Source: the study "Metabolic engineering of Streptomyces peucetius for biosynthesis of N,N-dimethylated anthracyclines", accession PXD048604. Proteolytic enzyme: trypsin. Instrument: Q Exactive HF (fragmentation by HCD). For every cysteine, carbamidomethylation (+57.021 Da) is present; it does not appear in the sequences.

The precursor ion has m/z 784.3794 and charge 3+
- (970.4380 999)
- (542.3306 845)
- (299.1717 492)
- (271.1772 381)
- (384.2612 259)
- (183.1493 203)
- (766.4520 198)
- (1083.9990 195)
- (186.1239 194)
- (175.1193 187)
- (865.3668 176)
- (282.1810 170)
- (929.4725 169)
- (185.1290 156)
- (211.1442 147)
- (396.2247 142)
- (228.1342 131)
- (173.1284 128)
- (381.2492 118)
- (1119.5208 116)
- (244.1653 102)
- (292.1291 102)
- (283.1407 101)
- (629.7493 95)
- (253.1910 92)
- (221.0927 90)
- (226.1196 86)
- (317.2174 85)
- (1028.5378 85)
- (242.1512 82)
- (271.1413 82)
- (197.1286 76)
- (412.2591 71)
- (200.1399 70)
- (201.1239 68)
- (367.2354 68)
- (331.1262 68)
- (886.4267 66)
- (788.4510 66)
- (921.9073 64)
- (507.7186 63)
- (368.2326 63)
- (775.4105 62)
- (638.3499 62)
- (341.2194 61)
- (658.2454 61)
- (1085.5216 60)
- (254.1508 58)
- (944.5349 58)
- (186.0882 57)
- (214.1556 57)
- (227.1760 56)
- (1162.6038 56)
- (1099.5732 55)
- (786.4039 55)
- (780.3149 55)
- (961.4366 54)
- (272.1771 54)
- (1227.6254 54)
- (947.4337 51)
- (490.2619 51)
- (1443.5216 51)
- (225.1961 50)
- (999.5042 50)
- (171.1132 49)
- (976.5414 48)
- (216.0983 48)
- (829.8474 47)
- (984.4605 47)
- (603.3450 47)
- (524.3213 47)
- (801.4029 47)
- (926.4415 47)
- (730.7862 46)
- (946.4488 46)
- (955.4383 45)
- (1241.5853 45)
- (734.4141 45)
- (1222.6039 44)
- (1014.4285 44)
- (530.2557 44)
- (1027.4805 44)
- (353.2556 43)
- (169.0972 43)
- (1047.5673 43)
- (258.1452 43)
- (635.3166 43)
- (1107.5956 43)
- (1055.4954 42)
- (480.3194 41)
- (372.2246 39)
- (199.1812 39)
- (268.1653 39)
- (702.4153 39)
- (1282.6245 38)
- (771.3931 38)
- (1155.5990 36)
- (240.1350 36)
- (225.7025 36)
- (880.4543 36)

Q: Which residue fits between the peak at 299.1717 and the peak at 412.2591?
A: The peaks are 113.0874 apart, matching leucine or isoleucine (L/I) with residue mass 113.0841.

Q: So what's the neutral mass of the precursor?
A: First m/z − 1.00728, then × 3: 2350.116 Da.

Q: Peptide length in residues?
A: Length: 21 residues.

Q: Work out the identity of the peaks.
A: y1 +R at 175.1193; y4 +YCC at 658.2454; y7 +RAE at 1014.4285; y7^2+ at 507.7186; y9^2+ +ED at 629.7493; y11^2+ +SD at 730.7862; y12^2+ +V at 780.3149; y13^2+ +V at 829.8474; y14^2+ +A at 865.3668; y15^2+ +I at 921.9073; y16^2+ +P at 970.4380; y18^2+ +GI at 1055.4954; y19^2+ +G at 1083.9990; y20^2+ +A at 1119.5208; b2 +IA at 185.1290; b3 +G at 242.1512; b4 +G at 299.1717; b5 +I at 412.2591; y11-NH3 at 1443.5216; y16-H2O^2+ at 961.4366; a3 at 214.1556; a4 at 271.1772; a5 at 384.2612; AGG internal at 186.0882; GGI internal at 228.1342; GIP internal at 268.1653; PIA internal at 282.1810; GIPI internal at 381.2492; PIAVV internal at 480.3194

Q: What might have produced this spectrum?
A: IAGGIPIAVVSDEDRAEYCCR
Certainty: 0.99

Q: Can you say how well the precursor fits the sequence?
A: The theoretical m/z is 784.3755, which gives an error of +5.0 ppm.

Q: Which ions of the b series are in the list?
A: b2, b3, b4 and b5.